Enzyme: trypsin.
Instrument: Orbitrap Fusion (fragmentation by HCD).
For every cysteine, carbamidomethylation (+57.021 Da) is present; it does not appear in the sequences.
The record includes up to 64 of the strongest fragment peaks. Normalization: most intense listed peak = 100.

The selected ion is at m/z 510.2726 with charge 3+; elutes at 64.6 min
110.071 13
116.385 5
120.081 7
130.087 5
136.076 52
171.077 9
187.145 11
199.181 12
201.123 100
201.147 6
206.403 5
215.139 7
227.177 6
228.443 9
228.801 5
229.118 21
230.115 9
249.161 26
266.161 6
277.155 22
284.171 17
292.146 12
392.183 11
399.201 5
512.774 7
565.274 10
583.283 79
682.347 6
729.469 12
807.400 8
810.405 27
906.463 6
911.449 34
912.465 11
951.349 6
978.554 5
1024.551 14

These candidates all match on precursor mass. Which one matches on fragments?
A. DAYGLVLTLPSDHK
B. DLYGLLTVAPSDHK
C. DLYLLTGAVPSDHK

DLYLLTGAVPSDHK, choice C.

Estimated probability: 0.99
Assignments: 110.071 = imm H; 130.087 = y1-NH3; 136.076 = imm Y; 187.145 = internal LT-CO; 199.181 = internal LL-CO; 201.123 = a2; 215.139 = internal LT; 227.177 = internal LL; 229.118 = b2; 230.115 = internal TGA; 249.161 = internal LY-CO; 266.161 = y2-H2O; 277.155 = internal LY; 284.171 = y2; 292.146 = y5++; 392.183 = b3; 399.201 = y3; 512.774 = y10++; 565.274 = y5-H2O; 583.283 = y5; 682.347 = y6; 810.405 = y8; 911.449 = y9; 1024.551 = y10